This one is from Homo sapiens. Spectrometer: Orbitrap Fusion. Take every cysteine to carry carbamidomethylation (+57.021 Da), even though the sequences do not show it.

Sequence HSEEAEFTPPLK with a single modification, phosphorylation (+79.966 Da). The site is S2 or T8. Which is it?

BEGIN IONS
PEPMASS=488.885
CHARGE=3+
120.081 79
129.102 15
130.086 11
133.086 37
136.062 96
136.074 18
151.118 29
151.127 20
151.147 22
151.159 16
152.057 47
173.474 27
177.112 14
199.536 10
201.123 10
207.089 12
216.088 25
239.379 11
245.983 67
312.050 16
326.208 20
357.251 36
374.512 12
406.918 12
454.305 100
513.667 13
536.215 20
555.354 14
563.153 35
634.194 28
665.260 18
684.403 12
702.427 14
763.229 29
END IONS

The ions b4 at 563.153, b5 at 634.194 and b6 at 763.229 fit S2 and not T8. The modification is located at S2, i.e. HS[Phospho]EEAEFTPPLK.

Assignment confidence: 99%
What each peak is: imm(F) at 120.08, y1-H2O at 129.10, y1-NH3 at 130.09, b2-H3PO4 at 207.09, y3 at 357.25, y4 at 454.31, b5-H3PO4 at 536.22, y5 at 555.35, b4 at 563.15, b5 at 634.19, b6-H3PO4 at 665.26, y6-H2O at 684.40, y6 at 702.43, b6 at 763.23